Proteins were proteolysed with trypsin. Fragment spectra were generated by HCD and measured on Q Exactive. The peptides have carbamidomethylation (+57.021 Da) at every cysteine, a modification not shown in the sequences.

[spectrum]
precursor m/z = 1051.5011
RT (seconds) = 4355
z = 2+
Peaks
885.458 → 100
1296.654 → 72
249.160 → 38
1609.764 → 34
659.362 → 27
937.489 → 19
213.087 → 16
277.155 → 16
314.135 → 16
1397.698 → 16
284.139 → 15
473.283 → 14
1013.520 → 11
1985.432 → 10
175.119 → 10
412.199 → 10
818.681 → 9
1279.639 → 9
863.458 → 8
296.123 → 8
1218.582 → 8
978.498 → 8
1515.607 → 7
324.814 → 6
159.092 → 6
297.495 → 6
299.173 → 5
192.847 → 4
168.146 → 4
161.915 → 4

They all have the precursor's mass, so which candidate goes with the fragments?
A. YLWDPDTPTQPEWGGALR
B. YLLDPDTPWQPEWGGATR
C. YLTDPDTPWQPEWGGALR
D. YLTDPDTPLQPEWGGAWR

C (YLTDPDTPWQPEWGGALR). A count of matched b and y ions gives 6 for A, 2 for B, 9 for C and 5 for D.

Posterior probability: 99%
Annotated peaks: 159.092 -> imm W | 175.119 -> y1 | 213.087 -> int. DP | 249.160 -> a2 | 277.155 -> b2 | 284.139 -> int. PW | 296.123 -> int. TDP-H2O | 299.173 -> int. GGAL | 314.135 -> int. TDP | 412.199 -> int. PWQ | 473.283 -> y5 | 659.362 -> y6 | 885.458 -> y8 | 1013.520 -> y9 | 1296.654 -> y11 | 1397.698 -> y12 | 1609.764 -> y14